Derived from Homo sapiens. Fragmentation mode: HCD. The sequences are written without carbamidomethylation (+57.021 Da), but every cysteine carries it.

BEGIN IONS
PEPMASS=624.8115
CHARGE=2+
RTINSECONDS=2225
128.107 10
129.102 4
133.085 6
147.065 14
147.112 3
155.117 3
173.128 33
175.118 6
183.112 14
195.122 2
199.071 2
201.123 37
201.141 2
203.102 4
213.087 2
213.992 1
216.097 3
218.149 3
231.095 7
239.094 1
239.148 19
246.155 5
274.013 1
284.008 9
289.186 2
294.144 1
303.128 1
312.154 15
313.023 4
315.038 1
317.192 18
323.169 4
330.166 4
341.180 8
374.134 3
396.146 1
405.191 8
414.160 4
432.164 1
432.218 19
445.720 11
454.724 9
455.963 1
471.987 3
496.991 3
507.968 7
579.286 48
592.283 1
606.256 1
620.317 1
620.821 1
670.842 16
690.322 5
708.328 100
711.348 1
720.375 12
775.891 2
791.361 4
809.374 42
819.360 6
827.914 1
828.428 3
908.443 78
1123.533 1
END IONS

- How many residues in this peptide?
  The peptide has 11 residues.

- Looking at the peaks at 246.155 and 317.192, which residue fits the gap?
  The observed gap, 71.037, agrees with the residue mass of alanine (A), 71.037.

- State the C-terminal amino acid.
  Arginine, R.

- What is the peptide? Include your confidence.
  N(+0.98)PKVTEFDAAR
How sure: 0.99

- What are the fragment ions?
  y1 175.118 | y2 246.155 | y3 317.192 | y4 432.218 | y5 579.286 | y6 708.328 | y7 809.374 | y7^2+ 405.191 | y8 908.443 | y8^2+ 454.724 | b2 213.087 | b3 341.180 | y6-18 690.322 | y7-18 791.361 | y8-18^2+ 445.720 | b3-18 323.169 | internal-VT-28 173.128 | internal-VT-18 183.112 | internal-VT 201.123 | internal-TE-28 203.102 | internal-TE 231.095 | internal-VTE-18 312.154 | internal-VTE 330.166